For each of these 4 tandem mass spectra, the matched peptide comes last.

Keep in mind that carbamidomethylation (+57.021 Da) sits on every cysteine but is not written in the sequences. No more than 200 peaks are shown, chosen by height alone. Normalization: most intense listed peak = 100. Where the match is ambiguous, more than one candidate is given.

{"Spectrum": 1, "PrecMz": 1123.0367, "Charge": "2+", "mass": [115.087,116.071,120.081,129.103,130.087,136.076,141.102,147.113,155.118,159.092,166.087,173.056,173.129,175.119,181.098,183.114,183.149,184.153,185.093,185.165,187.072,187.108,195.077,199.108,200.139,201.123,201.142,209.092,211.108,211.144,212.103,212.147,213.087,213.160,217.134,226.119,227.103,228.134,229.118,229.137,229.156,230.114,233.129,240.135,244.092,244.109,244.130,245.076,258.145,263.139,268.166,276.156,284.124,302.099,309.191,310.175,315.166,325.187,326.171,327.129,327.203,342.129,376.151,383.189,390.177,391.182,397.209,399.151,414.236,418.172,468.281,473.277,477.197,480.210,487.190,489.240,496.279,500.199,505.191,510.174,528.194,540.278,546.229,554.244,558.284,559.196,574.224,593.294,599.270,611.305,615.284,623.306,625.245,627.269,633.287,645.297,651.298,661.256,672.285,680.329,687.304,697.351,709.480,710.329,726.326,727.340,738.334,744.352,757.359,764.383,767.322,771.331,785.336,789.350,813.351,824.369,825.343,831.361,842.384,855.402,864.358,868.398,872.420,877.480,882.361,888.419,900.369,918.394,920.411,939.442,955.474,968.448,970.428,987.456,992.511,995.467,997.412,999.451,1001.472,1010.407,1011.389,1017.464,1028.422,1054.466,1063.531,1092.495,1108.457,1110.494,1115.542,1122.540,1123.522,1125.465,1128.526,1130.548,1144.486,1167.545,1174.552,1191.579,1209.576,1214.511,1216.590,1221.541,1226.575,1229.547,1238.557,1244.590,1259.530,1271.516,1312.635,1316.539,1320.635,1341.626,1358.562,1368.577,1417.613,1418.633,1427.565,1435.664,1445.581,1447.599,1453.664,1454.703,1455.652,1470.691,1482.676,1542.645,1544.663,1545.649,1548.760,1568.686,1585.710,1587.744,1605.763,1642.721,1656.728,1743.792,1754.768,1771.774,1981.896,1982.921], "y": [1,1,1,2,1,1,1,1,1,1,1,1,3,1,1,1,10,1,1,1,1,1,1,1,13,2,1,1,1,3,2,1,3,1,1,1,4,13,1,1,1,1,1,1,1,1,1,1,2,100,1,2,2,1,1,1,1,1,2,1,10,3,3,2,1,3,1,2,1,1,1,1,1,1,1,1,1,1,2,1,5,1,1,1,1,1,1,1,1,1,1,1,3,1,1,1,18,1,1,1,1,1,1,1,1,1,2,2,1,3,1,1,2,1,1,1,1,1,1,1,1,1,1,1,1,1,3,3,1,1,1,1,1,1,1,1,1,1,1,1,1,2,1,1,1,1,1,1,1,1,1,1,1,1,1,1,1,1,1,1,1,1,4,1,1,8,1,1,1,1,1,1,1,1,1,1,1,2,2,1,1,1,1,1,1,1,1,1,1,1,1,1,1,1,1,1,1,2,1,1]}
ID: SLNPDLGIDEQADLLPYDEK (90%)
Chemical formula: C98H153N23O37
Bond coverage: 14 of 19
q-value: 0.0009
Identified fragments:
129.103,y1-H2O
130.087,y1-NH3
136.076,imm(Y)
147.113,y1
173.129,a2
183.114,b2-H2O
201.123,b2
258.145,y2-H2O
276.156,y2
315.166,b3
391.182,y3
554.244,y4
623.306,b6-NH3
633.287,y5-H2O
651.298,y5
680.329,b7-NH3
697.351,b7
764.383,y6
1063.531,y9
1174.552,y10-NH3
1191.579,y10
1320.635,y11
1435.664,y12
1587.744,y14-H2O
1605.763,y14

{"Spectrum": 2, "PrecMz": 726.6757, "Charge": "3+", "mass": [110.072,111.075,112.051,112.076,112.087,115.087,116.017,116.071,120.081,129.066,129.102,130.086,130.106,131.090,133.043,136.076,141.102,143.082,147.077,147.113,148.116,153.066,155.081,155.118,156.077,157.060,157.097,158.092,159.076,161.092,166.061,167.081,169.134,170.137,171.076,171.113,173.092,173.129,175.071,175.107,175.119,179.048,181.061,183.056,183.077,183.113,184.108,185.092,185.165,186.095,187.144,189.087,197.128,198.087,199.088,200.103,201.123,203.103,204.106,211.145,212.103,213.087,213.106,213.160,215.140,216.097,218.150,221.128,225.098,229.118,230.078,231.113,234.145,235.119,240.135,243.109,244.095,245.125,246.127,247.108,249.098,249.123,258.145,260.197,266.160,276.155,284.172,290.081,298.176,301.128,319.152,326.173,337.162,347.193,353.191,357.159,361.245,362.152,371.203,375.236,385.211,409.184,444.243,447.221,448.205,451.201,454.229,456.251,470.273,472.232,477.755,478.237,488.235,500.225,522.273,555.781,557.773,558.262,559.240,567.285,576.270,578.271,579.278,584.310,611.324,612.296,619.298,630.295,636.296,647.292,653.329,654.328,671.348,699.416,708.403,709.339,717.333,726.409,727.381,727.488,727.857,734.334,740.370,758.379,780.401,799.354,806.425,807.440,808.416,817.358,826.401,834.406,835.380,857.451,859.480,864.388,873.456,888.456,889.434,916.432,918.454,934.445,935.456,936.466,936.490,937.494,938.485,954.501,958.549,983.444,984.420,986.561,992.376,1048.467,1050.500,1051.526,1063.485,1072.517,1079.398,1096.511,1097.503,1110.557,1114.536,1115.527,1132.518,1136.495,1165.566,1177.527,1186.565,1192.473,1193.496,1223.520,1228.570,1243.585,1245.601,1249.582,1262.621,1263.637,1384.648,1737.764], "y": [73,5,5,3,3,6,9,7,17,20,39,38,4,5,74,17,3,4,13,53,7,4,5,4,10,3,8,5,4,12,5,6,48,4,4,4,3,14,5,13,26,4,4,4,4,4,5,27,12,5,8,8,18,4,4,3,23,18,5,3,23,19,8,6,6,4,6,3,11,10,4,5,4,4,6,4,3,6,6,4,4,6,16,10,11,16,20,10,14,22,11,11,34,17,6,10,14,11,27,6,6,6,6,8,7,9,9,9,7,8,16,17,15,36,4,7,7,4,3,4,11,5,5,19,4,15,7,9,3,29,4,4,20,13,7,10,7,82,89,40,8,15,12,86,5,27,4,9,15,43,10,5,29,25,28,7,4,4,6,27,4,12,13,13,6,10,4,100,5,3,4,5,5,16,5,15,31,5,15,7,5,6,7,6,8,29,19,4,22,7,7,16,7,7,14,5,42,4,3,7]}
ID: AQHYFSTVECPVSSNVSHK isolated at M+1 (99%)
Chemical formula: C94H141N27O31S
Bond coverage: 17 of 18
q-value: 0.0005
Identified fragments:
110.072,imm(H)
111.075,imm(H) M+1
120.081,imm(F)
129.102,y1-H2O
130.086,y1-NH3
130.106,y1-H2O M+1
131.090,y1-NH3 M+1
133.043,imm(C(cam))
136.076,imm(Y)
147.077,internal SS-CO
147.113,y1
148.116,y1 M+1
157.060,internal SS-H2O
161.092,internal ST-CO
169.134,internal PV-CO
170.137,internal PV-CO M+1
171.076,internal ST-H2O
173.129,internal TV-CO
175.071,internal SS
183.077,b2-NH3
183.113,internal TV-H2O
189.087,internal ST
197.128,internal PV
200.103,b2
201.123,internal TV
225.098,internal SH
229.118,internal VE
266.160,y2-H2O
284.172,y2
290.081,internal EC
301.128,internal HY
319.152,b3-H2O
337.162,b3
353.191,y3-H2O
357.159,internal CPV
371.203,y3
409.184,b7-H2O 2+
470.273,y4
472.232,a4
477.755,y9 2+
500.225,b4
557.773,y10 2+
567.285,y5-NH3
584.310,y5
619.298,a5
647.292,b5
653.329,y6-H2O
654.328,y6-NH3
671.348,y6
734.334,b6
740.370,y7-H2O
758.379,y7
817.358,b7-H2O
835.380,b7
857.451,y8
916.432,b8-H2O
934.445,b8
935.456,b8 M+1
936.466,b8 M+2
936.490,y9-H2O
937.494,y9-H2O M+1
954.501,y9
1063.485,b9
1096.511,y10-H2O
1114.536,y10
1223.520,b10
1243.585,y11

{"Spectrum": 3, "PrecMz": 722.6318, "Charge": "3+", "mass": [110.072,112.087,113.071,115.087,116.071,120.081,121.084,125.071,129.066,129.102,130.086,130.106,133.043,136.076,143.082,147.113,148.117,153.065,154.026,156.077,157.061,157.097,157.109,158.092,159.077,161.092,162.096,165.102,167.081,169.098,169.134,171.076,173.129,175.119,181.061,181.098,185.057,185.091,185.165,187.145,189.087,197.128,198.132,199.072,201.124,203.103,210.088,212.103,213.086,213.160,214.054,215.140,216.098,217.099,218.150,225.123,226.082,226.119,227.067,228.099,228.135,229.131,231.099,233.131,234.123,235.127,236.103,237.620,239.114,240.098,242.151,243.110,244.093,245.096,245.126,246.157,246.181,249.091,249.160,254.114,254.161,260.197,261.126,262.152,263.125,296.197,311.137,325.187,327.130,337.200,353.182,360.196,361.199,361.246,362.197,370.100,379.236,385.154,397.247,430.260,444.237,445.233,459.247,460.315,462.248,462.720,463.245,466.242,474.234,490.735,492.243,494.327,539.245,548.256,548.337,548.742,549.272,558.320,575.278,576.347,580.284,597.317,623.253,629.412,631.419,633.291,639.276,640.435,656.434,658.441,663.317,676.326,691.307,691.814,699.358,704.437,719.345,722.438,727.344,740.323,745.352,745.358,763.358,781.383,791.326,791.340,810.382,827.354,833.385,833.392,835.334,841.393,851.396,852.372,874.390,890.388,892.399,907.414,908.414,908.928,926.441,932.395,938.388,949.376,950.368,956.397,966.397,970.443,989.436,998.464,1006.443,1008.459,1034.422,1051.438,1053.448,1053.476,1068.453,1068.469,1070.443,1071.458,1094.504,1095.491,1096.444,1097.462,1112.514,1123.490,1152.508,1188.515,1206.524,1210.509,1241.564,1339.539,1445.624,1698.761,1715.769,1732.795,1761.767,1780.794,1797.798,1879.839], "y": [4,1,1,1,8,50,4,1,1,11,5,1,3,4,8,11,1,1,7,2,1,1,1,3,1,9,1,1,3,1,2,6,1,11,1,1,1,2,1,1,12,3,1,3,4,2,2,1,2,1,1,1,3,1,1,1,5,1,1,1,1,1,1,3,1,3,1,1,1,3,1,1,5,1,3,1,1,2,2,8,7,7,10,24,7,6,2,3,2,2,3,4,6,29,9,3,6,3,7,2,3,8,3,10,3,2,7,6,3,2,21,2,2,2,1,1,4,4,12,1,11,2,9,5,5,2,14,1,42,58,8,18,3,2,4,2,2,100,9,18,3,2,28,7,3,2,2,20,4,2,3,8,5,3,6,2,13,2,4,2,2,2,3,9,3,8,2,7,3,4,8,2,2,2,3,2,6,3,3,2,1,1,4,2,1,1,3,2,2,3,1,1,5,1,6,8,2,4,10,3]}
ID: STT(+79.97)PRPDNFNESTM(+15.99)TESR (90%)
Chemical formula: C83H133N26O38PS
Bond coverage: 13 of 17
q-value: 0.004
Identified fragments:
112.087,imm(R-NH3)
120.081,imm(F)
121.084,imm(F) M+1
157.109,y1-H2O
158.092,y1-NH3
161.092,a2
162.096,a2 M+1
171.076,b2-H2O
175.119,y1
189.087,b2
237.620,y4-H2O 2+
245.126,y2-NH3
262.152,y2
311.137,y5-H2O 2+
327.130,internal PDN
370.100,b3
466.242,internal PRPD
474.234,y4-H2O
492.243,y4
575.278,y5-CH4SO
580.284,internal PRPDN
623.253,b5
639.276,y5
676.326,y6-CH4SO
740.323,y6
763.358,y7-CH4SO
827.354,y7
835.334,b7
851.396,b8-H3PO4
890.388,y15-NH3 2+
892.399,y8-CH4SO
938.388,y8-H2O
949.376,b8
956.397,y8
998.464,b9-H3PO4
1006.443,y9-CH4SO
1068.453,a9
1070.443,y9
1096.444,b9
1112.514,b10-H3PO4
1241.564,b11-H3PO4
1339.539,b11
1732.795,y15-CH4SO

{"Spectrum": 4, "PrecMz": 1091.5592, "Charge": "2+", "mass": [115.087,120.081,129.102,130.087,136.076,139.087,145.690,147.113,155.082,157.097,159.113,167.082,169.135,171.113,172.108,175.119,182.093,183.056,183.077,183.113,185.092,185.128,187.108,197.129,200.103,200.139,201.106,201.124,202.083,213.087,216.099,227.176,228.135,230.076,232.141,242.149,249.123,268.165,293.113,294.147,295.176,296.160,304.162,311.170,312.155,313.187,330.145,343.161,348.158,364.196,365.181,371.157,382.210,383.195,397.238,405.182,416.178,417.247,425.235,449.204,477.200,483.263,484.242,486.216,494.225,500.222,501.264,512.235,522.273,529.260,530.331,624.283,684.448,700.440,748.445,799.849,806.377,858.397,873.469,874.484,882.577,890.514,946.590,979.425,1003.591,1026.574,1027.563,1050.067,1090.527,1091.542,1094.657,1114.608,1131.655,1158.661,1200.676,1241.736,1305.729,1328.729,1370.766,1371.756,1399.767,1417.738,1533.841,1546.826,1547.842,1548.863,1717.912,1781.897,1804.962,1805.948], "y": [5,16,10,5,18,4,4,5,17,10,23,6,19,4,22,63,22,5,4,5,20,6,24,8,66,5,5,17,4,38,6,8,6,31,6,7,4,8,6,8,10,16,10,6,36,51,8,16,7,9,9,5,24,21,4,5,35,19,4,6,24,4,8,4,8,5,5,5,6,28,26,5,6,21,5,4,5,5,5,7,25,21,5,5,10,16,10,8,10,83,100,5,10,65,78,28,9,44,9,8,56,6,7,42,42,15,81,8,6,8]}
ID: QAISPSYEFPDVVLLSM(+15.99)LR isolated at M+1 (90%)
Chemical formula: C99H157N23O30S
Bond coverage: 9 of 18
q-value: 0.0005
Identified fragments:
120.081,imm(F)
136.076,imm(Y)
172.108,a2
175.119,y1
182.093,b2-H2O
183.077,b2-NH3
200.103,b2
201.106,b2 M+1
295.176,b3-H2O
296.160,b3-NH3
312.155,internal PDV
313.187,b3
330.145,internal PSY-H2O
348.158,internal PSY
382.210,b4-H2O
383.195,b4-NH3
477.200,internal PSYE
522.273,y4
684.448,y6-CH4SO
748.445,y6
858.397,b8-H2O
882.577,y8-CH4SO
946.590,y8
1094.657,y10-CH4SO
1158.661,y10
1241.736,y11-CH4SO
1305.729,y11
1370.766,y12-CH4SO
1417.738,y12-NH3
1533.841,y13-CH4SO
1717.912,y15-CH4SO
1781.897,y15
1804.962,y16-CH4SO

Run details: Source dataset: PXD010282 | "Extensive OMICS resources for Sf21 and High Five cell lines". Species in the dataset: Spodoptera frugiperda and Trichoplusia ni. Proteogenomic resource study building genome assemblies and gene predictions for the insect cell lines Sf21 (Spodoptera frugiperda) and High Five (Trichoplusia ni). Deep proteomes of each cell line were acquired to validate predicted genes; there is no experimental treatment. Proteins were digested with trypsin. Fragment peaks have been charge-reduced to 1+ wherever their charge could be determined.